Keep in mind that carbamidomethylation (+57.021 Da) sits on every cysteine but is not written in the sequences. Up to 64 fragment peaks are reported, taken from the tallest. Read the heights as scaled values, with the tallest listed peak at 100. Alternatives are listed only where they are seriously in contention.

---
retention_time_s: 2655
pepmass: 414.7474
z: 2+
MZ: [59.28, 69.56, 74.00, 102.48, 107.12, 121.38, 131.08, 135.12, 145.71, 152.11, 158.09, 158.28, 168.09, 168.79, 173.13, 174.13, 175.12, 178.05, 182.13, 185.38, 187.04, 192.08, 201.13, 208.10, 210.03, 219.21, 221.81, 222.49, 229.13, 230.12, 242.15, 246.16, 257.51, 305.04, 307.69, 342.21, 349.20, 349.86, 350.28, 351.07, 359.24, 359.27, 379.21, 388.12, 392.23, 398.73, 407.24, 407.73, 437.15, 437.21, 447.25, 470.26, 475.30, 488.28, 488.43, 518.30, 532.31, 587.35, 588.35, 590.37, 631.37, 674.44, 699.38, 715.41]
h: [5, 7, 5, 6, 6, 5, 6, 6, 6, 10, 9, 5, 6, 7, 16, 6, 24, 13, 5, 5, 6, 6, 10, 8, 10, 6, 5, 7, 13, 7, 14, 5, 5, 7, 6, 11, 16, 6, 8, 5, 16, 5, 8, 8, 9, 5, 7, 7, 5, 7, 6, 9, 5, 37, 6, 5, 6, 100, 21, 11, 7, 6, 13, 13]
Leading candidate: LQVEIAR (0.99)
Modified residues: none
Theoretical neutral mass: 827.4865 Da
Share of listed intensity explained: 42%
Backbone bonds with an ion: 6 of 6
Organism: Chlamydomonas reinhardtii
Observed mass: 827.480 Da
Order not fixed by the main ion series: none
Peak annotations: y1-NH3 (158.09) | y1 (175.12) | y2-NH3 (229.13) | b2 (242.15) | y2 (246.16) | y3-NH3 (342.21) | y6-H2O^2+ (349.20) | y3 (359.24) | b4 (470.26) | y4 (488.28) | y5 (587.35) | y6 (715.41)

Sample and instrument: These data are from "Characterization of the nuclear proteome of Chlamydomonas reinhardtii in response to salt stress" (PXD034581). The sample was taken from Chlamydomonas reinhardtii. The study examines how the green alga Chlamydomonas reinhardtii adapts to moderate salt stress, which raises neutral lipid content without slowing growth. Exponential-phase cultures were given 0.1 M NaCl or plain TAP medium for 24 hours, and the nuclear proteome was compared in three biological replicates per condition. Sample details: strain: CC-503 cw92 mt+; material: cells; extract: nuclear proteins; medium: TAP medium; time: 24 h. Cleavage enzyme: trypsin. Mass spectrometer: maXis.